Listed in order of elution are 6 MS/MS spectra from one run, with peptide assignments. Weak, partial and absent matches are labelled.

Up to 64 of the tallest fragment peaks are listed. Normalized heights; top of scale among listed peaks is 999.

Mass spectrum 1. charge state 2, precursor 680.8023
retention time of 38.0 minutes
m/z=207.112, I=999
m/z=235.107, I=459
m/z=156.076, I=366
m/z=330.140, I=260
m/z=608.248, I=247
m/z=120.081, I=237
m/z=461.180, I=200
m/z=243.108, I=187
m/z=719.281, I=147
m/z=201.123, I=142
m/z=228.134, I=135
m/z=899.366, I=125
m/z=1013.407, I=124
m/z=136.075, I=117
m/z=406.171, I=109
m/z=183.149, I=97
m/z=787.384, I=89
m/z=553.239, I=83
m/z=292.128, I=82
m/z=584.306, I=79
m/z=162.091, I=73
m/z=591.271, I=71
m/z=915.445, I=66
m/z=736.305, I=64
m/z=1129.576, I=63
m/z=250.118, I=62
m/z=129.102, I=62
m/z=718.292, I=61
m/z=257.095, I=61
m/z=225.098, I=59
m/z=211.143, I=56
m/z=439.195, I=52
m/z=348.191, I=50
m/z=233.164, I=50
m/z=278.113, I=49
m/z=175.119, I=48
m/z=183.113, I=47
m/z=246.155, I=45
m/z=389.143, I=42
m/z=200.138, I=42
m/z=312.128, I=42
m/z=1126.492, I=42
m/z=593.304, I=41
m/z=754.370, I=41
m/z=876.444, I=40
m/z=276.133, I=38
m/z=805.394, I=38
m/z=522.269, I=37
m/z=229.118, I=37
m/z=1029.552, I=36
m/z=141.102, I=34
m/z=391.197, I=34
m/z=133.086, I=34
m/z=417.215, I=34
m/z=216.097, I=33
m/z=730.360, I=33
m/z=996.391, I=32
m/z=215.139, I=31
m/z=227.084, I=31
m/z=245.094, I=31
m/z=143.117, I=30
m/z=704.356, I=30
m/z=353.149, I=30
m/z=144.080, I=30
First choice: SFINYQFMSSH (99%)
What each peak is:
m/z=207.112, I=999 (a2)
m/z=235.107, I=459 (b2)
m/z=156.076, I=366 (y1)
m/z=330.140, I=260 (y3)
m/z=608.248, I=247 (y5)
m/z=120.081, I=237 (imm(F))
m/z=461.180, I=200 (y4)
m/z=243.108, I=187 (y2)
m/z=719.281, I=147 (y6-NH3)
m/z=201.123, I=142 (unassigned)
m/z=228.134, I=135 (internal IN)
m/z=899.366, I=125 (y7)
m/z=1013.407, I=124 (y8)
m/z=136.075, I=117 (imm(Y))
m/z=406.171, I=109 (internal NYQ)
m/z=183.149, I=97 (unassigned)
m/z=787.384, I=89 (unassigned)
m/z=553.239, I=83 (internal NYQF)
m/z=292.128, I=82 (internal YQ)
m/z=584.306, I=79 (unassigned)
m/z=162.091, I=73 (unassigned)
m/z=591.271, I=71 (unassigned)
m/z=915.445, I=66 (unassigned)
m/z=736.305, I=64 (y6)
m/z=1129.576, I=63 (unassigned)
m/z=250.118, I=62 (internal NY-CO)
m/z=129.102, I=62 (unassigned)
m/z=718.292, I=61 (y6-H2O)
m/z=257.095, I=61 (unassigned)
m/z=225.098, I=59 (y2-H2O)
m/z=211.143, I=56 (unassigned)
m/z=439.195, I=52 (internal YQF)
m/z=348.191, I=50 (b3)
m/z=233.164, I=50 (unassigned)
m/z=278.113, I=49 (internal NY)
m/z=175.119, I=48 (unassigned)
m/z=183.113, I=47 (unassigned)
m/z=246.155, I=45 (unassigned)
m/z=389.143, I=42 (unassigned)
m/z=200.138, I=42 (internal IN-CO)
m/z=312.128, I=42 (y3-H2O)
m/z=1126.492, I=42 (y9)
m/z=593.304, I=41 (unassigned)
m/z=754.370, I=41 (unassigned)
m/z=876.444, I=40 (unassigned)
m/z=276.133, I=38 (internal QF)
m/z=805.394, I=38 (unassigned)
m/z=522.269, I=37 (unassigned)
m/z=229.118, I=37 (unassigned)
m/z=1029.552, I=36 (unassigned)
m/z=141.102, I=34 (unassigned)
m/z=391.197, I=34 (internal INY)
m/z=133.086, I=34 (unassigned)
m/z=417.215, I=34 (unassigned)
m/z=216.097, I=33 (unassigned)
m/z=730.360, I=33 (unassigned)
m/z=996.391, I=32 (y8-NH3)
m/z=215.139, I=31 (unassigned)
m/z=227.084, I=31 (unassigned)
m/z=245.094, I=31 (unassigned)
m/z=143.117, I=30 (unassigned)
m/z=704.356, I=30 (unassigned)
m/z=353.149, I=30 (unassigned)
m/z=144.080, I=30 (unassigned)

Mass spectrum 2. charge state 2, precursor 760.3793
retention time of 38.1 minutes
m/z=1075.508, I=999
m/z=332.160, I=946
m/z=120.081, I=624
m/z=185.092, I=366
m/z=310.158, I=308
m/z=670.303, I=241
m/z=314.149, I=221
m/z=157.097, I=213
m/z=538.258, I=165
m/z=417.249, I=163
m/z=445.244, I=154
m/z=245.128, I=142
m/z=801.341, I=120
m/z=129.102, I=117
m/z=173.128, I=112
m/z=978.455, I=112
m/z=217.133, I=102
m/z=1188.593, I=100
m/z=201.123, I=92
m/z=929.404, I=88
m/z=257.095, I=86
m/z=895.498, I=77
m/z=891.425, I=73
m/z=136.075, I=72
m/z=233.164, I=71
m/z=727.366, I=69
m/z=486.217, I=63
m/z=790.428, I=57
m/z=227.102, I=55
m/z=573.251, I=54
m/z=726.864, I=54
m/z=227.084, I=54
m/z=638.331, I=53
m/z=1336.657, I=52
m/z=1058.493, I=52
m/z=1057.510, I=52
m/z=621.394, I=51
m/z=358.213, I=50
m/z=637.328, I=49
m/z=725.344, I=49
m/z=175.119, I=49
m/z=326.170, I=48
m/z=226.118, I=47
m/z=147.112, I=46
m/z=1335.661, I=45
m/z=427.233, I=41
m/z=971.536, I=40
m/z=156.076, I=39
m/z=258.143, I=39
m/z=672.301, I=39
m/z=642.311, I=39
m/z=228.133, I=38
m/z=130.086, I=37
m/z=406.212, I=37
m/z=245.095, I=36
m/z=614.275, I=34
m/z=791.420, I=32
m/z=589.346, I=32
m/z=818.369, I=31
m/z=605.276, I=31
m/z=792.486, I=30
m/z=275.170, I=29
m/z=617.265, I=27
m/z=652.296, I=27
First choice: SPFLPSMK(+226.08)MQK (90%)
What each peak is:
m/z=1075.508, I=999 (y7)
m/z=332.160, I=946 (b3)
m/z=120.081, I=624 (imm(F))
m/z=185.092, I=366 (b2)
m/z=310.158, I=308 (unassigned)
m/z=670.303, I=241 (internal PSMK(+226.08))
m/z=314.149, I=221 (b3-H2O)
m/z=157.097, I=213 (a2)
m/z=538.258, I=165 (y7²⁺)
m/z=417.249, I=163 (a4)
m/z=445.244, I=154 (b4)
m/z=245.128, I=142 (internal PF)
m/z=801.341, I=120 (internal PSMK(+226.08)M)
m/z=129.102, I=117 (y1-H2O)
m/z=173.128, I=112 (unassigned)
m/z=978.455, I=112 (y6)
m/z=217.133, I=102 (internal PF-CO)
m/z=1188.593, I=100 (y8)
m/z=201.123, I=92 (unassigned)
m/z=929.404, I=88 (internal PSMK(+226.08)MQ)
m/z=257.095, I=86 (unassigned)
m/z=895.498, I=77 (unassigned)
m/z=891.425, I=73 (y5)
m/z=136.075, I=72 (unassigned)
m/z=233.164, I=71 (unassigned)
m/z=727.366, I=69 (unassigned)
m/z=486.217, I=63 (internal MK(+226.08))
m/z=790.428, I=57 (unassigned)
m/z=227.102, I=55 (unassigned)
m/z=573.251, I=54 (internal SMK(+226.08))
m/z=726.864, I=54 (unassigned)
m/z=227.084, I=54 (unassigned)
m/z=638.331, I=53 (unassigned)
m/z=1336.657, I=52 (y9 13C)
m/z=1058.493, I=52 (unassigned)
m/z=1057.510, I=52 (unassigned)
m/z=621.394, I=51 (unassigned)
m/z=358.213, I=50 (internal PFL)
m/z=637.328, I=49 (unassigned)
m/z=725.344, I=49 (unassigned)
m/z=175.119, I=49 (unassigned)
m/z=326.170, I=48 (unassigned)
m/z=226.118, I=47 (unassigned)
m/z=147.112, I=46 (y1)
m/z=1335.661, I=45 (y9)
m/z=427.233, I=41 (b4-H2O)
m/z=971.536, I=40 (unassigned)
m/z=156.076, I=39 (unassigned)
m/z=258.143, I=39 (y2-NH3)
m/z=672.301, I=39 (unassigned)
m/z=642.311, I=39 (unassigned)
m/z=228.133, I=38 (unassigned)
m/z=130.086, I=37 (y1-NH3)
m/z=406.212, I=37 (y3)
m/z=245.095, I=36 (unassigned)
m/z=614.275, I=34 (internal K(+226.08)MQ)
m/z=791.420, I=32 (unassigned)
m/z=589.346, I=32 (unassigned)
m/z=818.369, I=31 (unassigned)
m/z=605.276, I=31 (unassigned)
m/z=792.486, I=30 (unassigned)
m/z=275.170, I=29 (y2)
m/z=617.265, I=27 (unassigned)
m/z=652.296, I=27 (unassigned)

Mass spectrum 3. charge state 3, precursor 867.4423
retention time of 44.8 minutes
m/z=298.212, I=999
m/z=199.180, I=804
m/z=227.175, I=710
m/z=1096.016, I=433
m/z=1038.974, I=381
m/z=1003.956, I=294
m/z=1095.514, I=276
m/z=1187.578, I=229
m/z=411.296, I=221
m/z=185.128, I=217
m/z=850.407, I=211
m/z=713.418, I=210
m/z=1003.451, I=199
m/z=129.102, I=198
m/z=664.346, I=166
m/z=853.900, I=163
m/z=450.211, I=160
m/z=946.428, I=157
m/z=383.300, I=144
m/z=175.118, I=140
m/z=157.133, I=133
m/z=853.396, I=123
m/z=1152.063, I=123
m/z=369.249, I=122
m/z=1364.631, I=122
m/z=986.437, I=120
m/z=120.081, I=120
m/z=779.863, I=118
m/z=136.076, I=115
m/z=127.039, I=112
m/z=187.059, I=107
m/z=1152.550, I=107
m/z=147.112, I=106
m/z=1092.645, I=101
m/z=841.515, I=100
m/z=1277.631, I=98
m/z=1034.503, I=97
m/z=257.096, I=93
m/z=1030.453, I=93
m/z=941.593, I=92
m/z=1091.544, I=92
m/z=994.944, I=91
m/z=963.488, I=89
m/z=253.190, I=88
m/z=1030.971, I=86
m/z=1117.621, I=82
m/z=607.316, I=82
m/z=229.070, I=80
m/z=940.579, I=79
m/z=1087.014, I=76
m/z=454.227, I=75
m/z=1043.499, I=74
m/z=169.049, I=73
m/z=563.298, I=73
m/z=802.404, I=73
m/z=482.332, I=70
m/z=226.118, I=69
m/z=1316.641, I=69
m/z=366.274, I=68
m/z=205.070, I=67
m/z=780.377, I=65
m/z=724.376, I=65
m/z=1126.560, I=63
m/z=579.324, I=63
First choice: LIALLANGEFH(+57.02)SGEQLGETLGMSR (75%) or something unlisted (25%)
What each peak is:
m/z=298.212, I=999 (b3)
m/z=199.180, I=804 (a2)
m/z=227.175, I=710 (b2)
m/z=1096.016, I=433 (y20²⁺ 13C)
m/z=1038.974, I=381 (y19²⁺)
m/z=1003.956, I=294 (y18²⁺ 13C)
m/z=1095.514, I=276 (y20²⁺)
m/z=1187.578, I=229 (y22²⁺)
m/z=411.296, I=221 (b4)
m/z=185.128, I=217 (internal IA)
m/z=850.407, I=211 (y8)
m/z=713.418, I=210 (unassigned)
m/z=1003.451, I=199 (y18²⁺)
m/z=129.102, I=198 (unassigned)
m/z=664.346, I=166 (y6)
m/z=853.900, I=163 (y15²⁺ 13C)
m/z=450.211, I=160 (y4)
m/z=946.428, I=157 (y17²⁺)
m/z=383.300, I=144 (a4)
m/z=175.118, I=140 (y1)
m/z=157.133, I=133 (internal IA-CO)
m/z=853.396, I=123 (y15²⁺)
m/z=1152.063, I=123 (y21²⁺)
m/z=369.249, I=122 (internal ALLA)
m/z=1364.631, I=122 (y13)
m/z=986.437, I=120 (unassigned)
m/z=120.081, I=120 (imm(F))
m/z=779.863, I=118 (y14²⁺)
m/z=136.076, I=115 (unassigned)
m/z=127.039, I=112 (unassigned)
m/z=187.059, I=107 (unassigned)
m/z=1152.550, I=107 (unassigned)
m/z=147.112, I=106 (unassigned)
m/z=1092.645, I=101 (unassigned)
m/z=841.515, I=100 (unassigned)
m/z=1277.631, I=98 (y12)
m/z=1034.503, I=97 (unassigned)
m/z=257.096, I=93 (unassigned)
m/z=1030.453, I=93 (y19-NH3²⁺)
m/z=941.593, I=92 (unassigned)
m/z=1091.544, I=92 (y10)
m/z=994.944, I=91 (y18-NH3²⁺)
m/z=963.488, I=89 (y9)
m/z=253.190, I=88 (unassigned)
m/z=1030.971, I=86 (unassigned)
m/z=1117.621, I=82 (unassigned)
m/z=607.316, I=82 (unassigned)
m/z=229.070, I=80 (unassigned)
m/z=940.579, I=79 (unassigned)
m/z=1087.014, I=76 (y20-NH3²⁺)
m/z=454.227, I=75 (unassigned)
m/z=1043.499, I=74 (unassigned)
m/z=169.049, I=73 (unassigned)
m/z=563.298, I=73 (y5)
m/z=802.404, I=73 (unassigned)
m/z=482.332, I=70 (unassigned)
m/z=226.118, I=69 (unassigned)
m/z=1316.641, I=69 (unassigned)
m/z=366.274, I=68 (unassigned)
m/z=205.070, I=67 (unassigned)
m/z=780.377, I=65 (unassigned)
m/z=724.376, I=65 (unassigned)
m/z=1126.560, I=63 (unassigned)
m/z=579.324, I=63 (unassigned)

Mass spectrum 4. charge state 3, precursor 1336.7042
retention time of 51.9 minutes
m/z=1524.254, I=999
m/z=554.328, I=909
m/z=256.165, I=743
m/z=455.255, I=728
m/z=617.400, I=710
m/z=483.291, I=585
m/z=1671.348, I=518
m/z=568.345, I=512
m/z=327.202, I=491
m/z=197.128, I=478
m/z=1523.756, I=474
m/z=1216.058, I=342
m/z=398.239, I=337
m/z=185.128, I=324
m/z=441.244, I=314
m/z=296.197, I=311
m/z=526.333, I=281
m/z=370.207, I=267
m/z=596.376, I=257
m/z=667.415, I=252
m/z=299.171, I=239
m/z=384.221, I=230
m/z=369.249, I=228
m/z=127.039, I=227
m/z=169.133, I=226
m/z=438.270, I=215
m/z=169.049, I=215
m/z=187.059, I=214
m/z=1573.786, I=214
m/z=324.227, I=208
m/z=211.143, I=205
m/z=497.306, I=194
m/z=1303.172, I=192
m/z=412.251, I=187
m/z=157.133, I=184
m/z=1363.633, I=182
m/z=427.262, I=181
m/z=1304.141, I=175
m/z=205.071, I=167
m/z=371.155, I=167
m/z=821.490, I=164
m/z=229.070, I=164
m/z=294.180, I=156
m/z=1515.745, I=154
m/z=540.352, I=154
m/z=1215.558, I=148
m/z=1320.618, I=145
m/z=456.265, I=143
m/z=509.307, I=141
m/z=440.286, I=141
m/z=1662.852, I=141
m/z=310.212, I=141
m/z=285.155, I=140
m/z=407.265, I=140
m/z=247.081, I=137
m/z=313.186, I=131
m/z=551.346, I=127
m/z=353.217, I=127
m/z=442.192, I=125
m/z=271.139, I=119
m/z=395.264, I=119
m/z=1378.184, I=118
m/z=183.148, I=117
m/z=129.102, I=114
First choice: AIAIAAGVPVVPGTDAPITSLHEAH(+57.02)EFSNTYGFPIIFK (15%) or AIAIAAGVPVVPGTDAPITSLH(+57.02)EAHEFSNTYGFPIIFK (15%) or something unlisted (70%)
Localization is not certain.
What each peak is for the first candidate:
m/z=1524.254, I=999 (y27²⁺ 13C)
m/z=554.328, I=909 (unassigned)
m/z=256.165, I=743 (b3)
m/z=455.255, I=728 (unassigned)
m/z=617.400, I=710 (y5)
m/z=483.291, I=585 (unassigned)
m/z=1671.348, I=518 (y30²⁺)
m/z=568.345, I=512 (b7)
m/z=327.202, I=491 (internal AIAA)
m/z=197.128, I=478 (unassigned)
m/z=1523.756, I=474 (y27²⁺)
m/z=1216.058, I=342 (unassigned)
m/z=398.239, I=337 (unassigned)
m/z=185.128, I=324 (b2)
m/z=441.244, I=314 (unassigned)
m/z=296.197, I=311 (internal VPV)
m/z=526.333, I=281 (unassigned)
m/z=370.207, I=267 (unassigned)
m/z=596.376, I=257 (unassigned)
m/z=667.415, I=252 (b8)
m/z=299.171, I=239 (internal AAGV)
m/z=384.221, I=230 (unassigned)
m/z=369.249, I=228 (b4)
m/z=127.039, I=227 (unassigned)
m/z=169.133, I=226 (unassigned)
m/z=438.270, I=215 (unassigned)
m/z=169.049, I=215 (unassigned)
m/z=187.059, I=214 (unassigned)
m/z=1573.786, I=214 (unassigned)
m/z=324.227, I=208 (internal PII)
m/z=211.143, I=205 (unassigned)
m/z=497.306, I=194 (unassigned)
m/z=1303.172, I=192 (y22²⁺)
m/z=412.251, I=187 (unassigned)
m/z=157.133, I=184 (a2)
m/z=1363.633, I=182 (unassigned)
m/z=427.262, I=181 (unassigned)
m/z=1304.141, I=175 (unassigned)
m/z=205.071, I=167 (unassigned)
m/z=371.155, I=167 (internal PGTD)
m/z=821.490, I=164 (y7)
m/z=229.070, I=164 (unassigned)
m/z=294.180, I=156 (y2)
m/z=1515.745, I=154 (unassigned)
m/z=540.352, I=154 (a7)
m/z=1215.558, I=148 (unassigned)
m/z=1320.618, I=145 (unassigned)
m/z=456.265, I=143 (unassigned)
m/z=509.307, I=141 (unassigned)
m/z=440.286, I=141 (b5)
m/z=1662.852, I=141 (y30-NH3²⁺)
m/z=310.212, I=141 (unassigned)
m/z=285.155, I=140 (unassigned)
m/z=407.265, I=140 (y3)
m/z=247.081, I=137 (unassigned)
m/z=313.186, I=131 (internal IAAG)
m/z=551.346, I=127 (unassigned)
m/z=353.217, I=127 (internal GVPV)
m/z=442.192, I=125 (internal PGTDA)
m/z=271.139, I=119 (unassigned)
m/z=395.264, I=119 (internal VPVV)
m/z=1378.184, I=118 (unassigned)
m/z=183.148, I=117 (unassigned)
m/z=129.102, I=114 (y1-H2O)

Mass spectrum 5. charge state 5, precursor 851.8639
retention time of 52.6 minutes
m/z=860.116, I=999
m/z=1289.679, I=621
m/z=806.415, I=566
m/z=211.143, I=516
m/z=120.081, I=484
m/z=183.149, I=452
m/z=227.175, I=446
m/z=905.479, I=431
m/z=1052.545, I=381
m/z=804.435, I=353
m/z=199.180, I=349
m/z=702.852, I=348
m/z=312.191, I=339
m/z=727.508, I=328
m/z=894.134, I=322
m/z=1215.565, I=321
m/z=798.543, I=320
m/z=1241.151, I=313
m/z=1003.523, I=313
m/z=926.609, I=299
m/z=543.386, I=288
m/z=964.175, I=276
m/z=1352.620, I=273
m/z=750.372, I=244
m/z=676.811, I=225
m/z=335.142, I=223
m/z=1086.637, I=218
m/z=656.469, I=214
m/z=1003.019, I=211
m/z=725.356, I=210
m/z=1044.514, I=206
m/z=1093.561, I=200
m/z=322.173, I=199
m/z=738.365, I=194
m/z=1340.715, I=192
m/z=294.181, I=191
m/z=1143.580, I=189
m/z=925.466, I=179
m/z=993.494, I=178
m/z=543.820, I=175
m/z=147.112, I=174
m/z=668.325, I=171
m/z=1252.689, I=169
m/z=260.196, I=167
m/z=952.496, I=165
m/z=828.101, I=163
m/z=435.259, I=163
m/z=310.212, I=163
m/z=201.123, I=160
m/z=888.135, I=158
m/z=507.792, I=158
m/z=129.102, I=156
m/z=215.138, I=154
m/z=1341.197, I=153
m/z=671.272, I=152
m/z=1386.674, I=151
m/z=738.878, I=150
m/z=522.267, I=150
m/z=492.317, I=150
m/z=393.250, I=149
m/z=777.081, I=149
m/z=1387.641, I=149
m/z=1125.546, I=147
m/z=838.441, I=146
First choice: ILTVTPSNQLQGLPLTPPVVVTHGVQIVHSSGELFQEYR picked at isotope +1 (60%) or something unlisted (40%)
What each peak is:
m/z=860.116, I=999 (y23³⁺)
m/z=1289.679, I=621 (y23²⁺)
m/z=806.415, I=566 (unassigned)
m/z=211.143, I=516 (unassigned)
m/z=120.081, I=484 (imm(F))
m/z=183.149, I=452 (unassigned)
m/z=227.175, I=446 (b2)
m/z=905.479, I=431 (unassigned)
m/z=1052.545, I=381 (unassigned)
m/z=804.435, I=353 (unassigned)
m/z=199.180, I=349 (a2)
m/z=702.852, I=348 (unassigned)
m/z=312.191, I=339 (internal PLT)
m/z=727.508, I=328 (unassigned)
m/z=894.134, I=322 (unassigned)
m/z=1215.565, I=321 (y10)
m/z=798.543, I=320 (unassigned)
m/z=1241.151, I=313 (y22²⁺)
m/z=1003.523, I=313 (unassigned)
m/z=926.609, I=299 (unassigned)
m/z=543.386, I=288 (unassigned)
m/z=964.175, I=276 (unassigned)
m/z=1352.620, I=273 (y11)
m/z=750.372, I=244 (unassigned)
m/z=676.811, I=225 (y11²⁺)
m/z=335.142, I=223 (unassigned)
m/z=1086.637, I=218 (unassigned)
m/z=656.469, I=214 (unassigned)
m/z=1003.019, I=211 (unassigned)
m/z=725.356, I=210 (unassigned)
m/z=1044.514, I=206 (unassigned)
m/z=1093.561, I=200 (y19²⁺)
m/z=322.173, I=199 (unassigned)
m/z=738.365, I=194 (unassigned)
m/z=1340.715, I=192 (unassigned)
m/z=294.181, I=191 (internal PPV)
m/z=1143.580, I=189 (unassigned)
m/z=925.466, I=179 (unassigned)
m/z=993.494, I=178 (y17²⁺)
m/z=543.820, I=175 (unassigned)
m/z=147.112, I=174 (unassigned)
m/z=668.325, I=171 (unassigned)
m/z=1252.689, I=169 (b12)
m/z=260.196, I=167 (unassigned)
m/z=952.496, I=165 (unassigned)
m/z=828.101, I=163 (unassigned)
m/z=435.259, I=163 (unassigned)
m/z=310.212, I=163 (b3-H2O)
m/z=201.123, I=160 (unassigned)
m/z=888.135, I=158 (unassigned)
m/z=507.792, I=158 (unassigned)
m/z=129.102, I=156 (unassigned)
m/z=215.138, I=154 (unassigned)
m/z=1341.197, I=153 (unassigned)
m/z=671.272, I=152 (unassigned)
m/z=1386.674, I=151 (unassigned)
m/z=738.878, I=150 (unassigned)
m/z=522.267, I=150 (y13³⁺)
m/z=492.317, I=150 (internal PPVVV)
m/z=393.250, I=149 (internal PPVV)
m/z=777.081, I=149 (unassigned)
m/z=1387.641, I=149 (unassigned)
m/z=1125.546, I=147 (unassigned)
m/z=838.441, I=146 (unassigned)

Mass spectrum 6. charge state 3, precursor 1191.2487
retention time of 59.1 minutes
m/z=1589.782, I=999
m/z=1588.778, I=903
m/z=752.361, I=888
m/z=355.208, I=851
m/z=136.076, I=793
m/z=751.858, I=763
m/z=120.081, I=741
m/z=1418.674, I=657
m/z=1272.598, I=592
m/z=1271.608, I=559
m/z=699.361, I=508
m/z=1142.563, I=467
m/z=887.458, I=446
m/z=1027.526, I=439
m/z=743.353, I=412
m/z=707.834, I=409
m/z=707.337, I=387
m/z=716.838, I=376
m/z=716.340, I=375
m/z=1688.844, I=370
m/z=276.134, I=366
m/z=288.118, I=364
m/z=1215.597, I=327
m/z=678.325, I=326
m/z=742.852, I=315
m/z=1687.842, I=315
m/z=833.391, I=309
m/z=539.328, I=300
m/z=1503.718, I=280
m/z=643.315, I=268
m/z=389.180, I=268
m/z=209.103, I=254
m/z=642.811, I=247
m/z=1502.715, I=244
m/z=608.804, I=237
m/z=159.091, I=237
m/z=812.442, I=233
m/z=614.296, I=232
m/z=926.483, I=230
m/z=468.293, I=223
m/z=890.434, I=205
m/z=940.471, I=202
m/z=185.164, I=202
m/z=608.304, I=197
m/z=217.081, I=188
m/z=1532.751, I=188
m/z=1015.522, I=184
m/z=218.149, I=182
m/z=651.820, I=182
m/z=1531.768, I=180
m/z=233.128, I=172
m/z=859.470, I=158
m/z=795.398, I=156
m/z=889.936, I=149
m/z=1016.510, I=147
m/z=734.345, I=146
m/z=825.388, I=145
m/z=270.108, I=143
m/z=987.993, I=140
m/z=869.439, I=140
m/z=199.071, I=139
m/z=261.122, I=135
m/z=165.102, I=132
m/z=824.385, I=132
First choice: QAQSM(+15.99)IQQLATYC(+57.02)ARDVRVANVSAAEDSVSQR picked at isotope +3 (45%) or QAQSM(+15.99)IQQLATYC(+57.02)ARDVRVAN(+0.98)VSAAEDSVSQR picked at isotope +2 (5%) or something unlisted (50%)
A deamidated peptide is hard to tell from a heavier isotope of the unmodified one.
What each peak is for the first candidate:
m/z=1589.782, I=999 (y15 13C)
m/z=1588.778, I=903 (y15)
m/z=752.361, I=888 (unassigned)
m/z=355.208, I=851 (unassigned)
m/z=136.076, I=793 (imm(Y))
m/z=751.858, I=763 (unassigned)
m/z=120.081, I=741 (unassigned)
m/z=1418.674, I=657 (unassigned)
m/z=1272.598, I=592 (unassigned)
m/z=1271.608, I=559 (unassigned)
m/z=699.361, I=508 (unassigned)
m/z=1142.563, I=467 (unassigned)
m/z=887.458, I=446 (unassigned)
m/z=1027.526, I=439 (unassigned)
m/z=743.353, I=412 (unassigned)
m/z=707.834, I=409 (unassigned)
m/z=707.337, I=387 (unassigned)
m/z=716.838, I=376 (unassigned)
m/z=716.340, I=375 (unassigned)
m/z=1688.844, I=370 (y16 13C)
m/z=276.134, I=366 (unassigned)
m/z=288.118, I=364 (unassigned)
m/z=1215.597, I=327 (unassigned)
m/z=678.325, I=326 (unassigned)
m/z=742.852, I=315 (unassigned)
m/z=1687.842, I=315 (y16)
m/z=833.391, I=309 (unassigned)
m/z=539.328, I=300 (unassigned)
m/z=1503.718, I=280 (unassigned)
m/z=643.315, I=268 (unassigned)
m/z=389.180, I=268 (unassigned)
m/z=209.103, I=254 (unassigned)
m/z=642.811, I=247 (unassigned)
m/z=1502.715, I=244 (unassigned)
m/z=608.804, I=237 (unassigned)
m/z=159.091, I=237 (unassigned)
m/z=812.442, I=233 (unassigned)
m/z=614.296, I=232 (unassigned)
m/z=926.483, I=230 (unassigned)
m/z=468.293, I=223 (unassigned)
m/z=890.434, I=205 (unassigned)
m/z=940.471, I=202 (unassigned)
m/z=185.164, I=202 (unassigned)
m/z=608.304, I=197 (unassigned)
m/z=217.081, I=188 (unassigned)
m/z=1532.751, I=188 (unassigned)
m/z=1015.522, I=184 (y19²⁺)
m/z=218.149, I=182 (unassigned)
m/z=651.820, I=182 (unassigned)
m/z=1531.768, I=180 (unassigned)
m/z=233.128, I=172 (unassigned)
m/z=859.470, I=158 (unassigned)
m/z=795.398, I=156 (unassigned)
m/z=889.936, I=149 (unassigned)
m/z=1016.510, I=147 (unassigned)
m/z=734.345, I=146 (unassigned)
m/z=825.388, I=145 (unassigned)
m/z=270.108, I=143 (unassigned)
m/z=987.993, I=140 (unassigned)
m/z=869.439, I=140 (unassigned)
m/z=199.071, I=139 (unassigned)
m/z=261.122, I=135 (unassigned)
m/z=165.102, I=132 (unassigned)
m/z=824.385, I=132 (unassigned)

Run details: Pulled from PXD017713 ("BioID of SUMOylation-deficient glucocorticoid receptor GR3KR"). Origin (species): Homo sapiens. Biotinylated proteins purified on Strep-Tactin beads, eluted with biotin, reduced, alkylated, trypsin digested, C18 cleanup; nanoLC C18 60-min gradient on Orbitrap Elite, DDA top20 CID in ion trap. Proteolytic enzyme: trypsin. Spectra were acquired by HCD fragmentation; the instrument was LTQ Orbitrap Elite.